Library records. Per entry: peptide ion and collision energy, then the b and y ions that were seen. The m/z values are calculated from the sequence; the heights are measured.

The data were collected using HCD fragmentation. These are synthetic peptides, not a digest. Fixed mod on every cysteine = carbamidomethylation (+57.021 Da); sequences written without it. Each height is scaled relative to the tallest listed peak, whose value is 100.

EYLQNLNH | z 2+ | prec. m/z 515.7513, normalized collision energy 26
156.077: 20 = y1
270.120: 29 = y2
293.113: 50 = b2
313.156: 14 = y5++
369.698: 40 = y6++
383.204: 26 = y3
406.197: 6 = b3
451.230: 7 = y7++
497.247: 100 = y4
534.256: 2 = b4
625.305: 77 = y5
738.389: 80 = y6
901.453: 3 = y7

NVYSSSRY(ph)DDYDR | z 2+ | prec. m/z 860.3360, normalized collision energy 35
175.119: 100 = y1
214.119: 39 = b2
290.146: 9 = y2
377.182: 8 = b3
453.209: 81 = y3
568.236: 40 = y4
672.249: 7 = y10++
803.315: 9 = y12++
926.293: 8 = y6
1152.436: 18 = b9
1267.463: 32 = b10
1545.553: 10 = b12

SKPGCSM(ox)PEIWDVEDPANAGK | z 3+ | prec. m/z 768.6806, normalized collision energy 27
147.113: 2 = y1
204.134: 12 = y2
216.134: 52 = b2
275.171: 8 = y3
279.156: 5 = y6++
382.657: 1 = b7++
389.214: 8 = y4
450.725: 5 = y9++
460.251: 3 = y5
495.705: 21 = b9++
530.239: 5 = b5
552.247: 14 = b10++
557.304: 100 = y6
601.278: 14 = y11++
617.271: 2 = b6
645.286: 14 = b11++
657.820: 1 = y12++
672.331: 51 = y7
702.800: 32 = b12++
752.334: 9 = b13++
764.307: 23 = b7
770.868: 7 = y14++
801.374: 87 = y8
816.855: 2 = b14++
861.359: 3 = b8
874.369: 5 = b15++
900.442: 51 = y9
990.402: 29 = b9
1015.469: 74 = y10
1044.954: 17 = y19++
1050.954: 3 = b19++
1103.486: 50 = b10
1201.548: 45 = y11
1289.565: 8 = b11
1314.632: 10 = y12
1404.592: 7 = b12
1540.728: 1 = y14

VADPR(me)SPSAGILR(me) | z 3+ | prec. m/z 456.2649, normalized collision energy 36
171.113: 5 = b2
189.135: 8 = y1
286.140: 1 = b3
302.219: 2 = y2
364.227: 6 = y7++
472.324: 5 = y4
492.801: 1 = y9++
541.327: 100 = y10++
543.361: 6 = y5
630.393: 10 = y6
727.446: 14 = y7
814.478: 8 = y8

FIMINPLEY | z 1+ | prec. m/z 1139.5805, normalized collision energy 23
261.160: 5 = b2
311.124: 3 = y2
392.200: 18 = b3
505.284: 12 = b4
521.261: 100 = y4
619.327: 52 = b5
635.304: 54 = y5
716.380: 11 = b6
748.388: 11 = y6
829.464: 24 = b7
879.428: 11 = y7
958.507: 72 = b8

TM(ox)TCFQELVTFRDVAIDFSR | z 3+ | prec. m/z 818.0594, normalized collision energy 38
175.119: 41 = y1
249.090: 48 = b2
262.151: 7 = y2
350.138: 15 = b3
409.219: 100 = y3
524.246: 12 = y4
613.320: 3 = y10++
637.330: 7 = y5
663.844: 20 = y11++
708.367: 13 = y6
713.378: 16 = y12++
769.920: 30 = y13++
807.436: 22 = y7
834.441: 29 = y14++
898.471: 39 = y15++
922.463: 12 = y8
972.005: 53 = y16++
1052.020: 35 = y17++
1102.544: 44 = y18++

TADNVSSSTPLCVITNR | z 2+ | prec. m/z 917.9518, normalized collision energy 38
173.092: 33 = b2
175.119: 23 = y1
288.119: 25 = b3
289.162: 9 = y2
390.210: 26 = y3
402.162: 28 = b4
501.230: 18 = b5
503.294: 26 = y4
588.262: 3 = b6
602.362: 14 = y5
762.393: 15 = y6
875.477: 5 = y7
972.530: 100 = y8
1073.577: 20 = y9
1160.609: 27 = y10
1247.641: 34 = y11
1334.673: 84 = y12
1433.742: 6 = y13

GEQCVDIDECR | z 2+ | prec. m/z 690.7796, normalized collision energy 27
175.119: 4 = y1
187.071: 18 = b2
315.130: 19 = b3
335.150: 12 = y2
464.192: 16 = y3
475.161: 14 = b4
533.718: 4 = y8++
574.229: 10 = b5
579.219: 45 = y4
597.748: 18 = y9++
689.256: 4 = b6
692.303: 26 = y5
802.340: 4 = b7
807.330: 100 = y6
906.399: 46 = y7
1066.429: 48 = y8
1194.488: 6 = y9

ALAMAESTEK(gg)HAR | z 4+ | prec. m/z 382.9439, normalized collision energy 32
175.119: 35 = y1
185.128: 52 = b2
246.156: 48 = y2
256.166: 40 = b3
313.180: 10 = y4++
377.701: 9 = y5++
383.215: 100 = y3
387.206: 5 = b4
428.225: 31 = y6++
458.243: 4 = b5
471.741: 66 = y7++
536.263: 19 = y8++
571.781: 46 = y9++
625.353: 49 = y4
637.301: 7 = y10++
754.395: 41 = y5
855.443: 28 = y6
942.475: 53 = y7
1071.518: 12 = y8

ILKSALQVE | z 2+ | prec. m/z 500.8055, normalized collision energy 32
148.060: 100 = y1
227.175: 21 = b2
247.129: 81 = y2
313.715: 4 = b6++
355.270: 2 = b3
375.187: 5 = y3
377.745: 17 = b7++
442.302: 5 = b4
513.340: 22 = b5
626.424: 40 = b6
754.482: 81 = b7
774.436: 50 = y7
853.551: 11 = b8
887.520: 21 = y8

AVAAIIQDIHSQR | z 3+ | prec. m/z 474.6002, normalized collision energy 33
171.113: 86 = b2
175.119: 11 = y1
242.150: 51 = b3
264.138: 7 = y4++
303.178: 8 = y2
313.187: 15 = b4
320.680: 7 = y5++
378.193: 7 = y6++
390.210: 41 = y3
426.271: 3 = b5
442.223: 25 = y7++
498.765: 65 = y8++
527.268: 52 = y4
555.307: 25 = y9++
590.825: 15 = y10++
626.344: 23 = y11++
640.353: 44 = y5
755.379: 74 = y6
883.438: 100 = y7
996.522: 51 = y8
1109.606: 5 = y9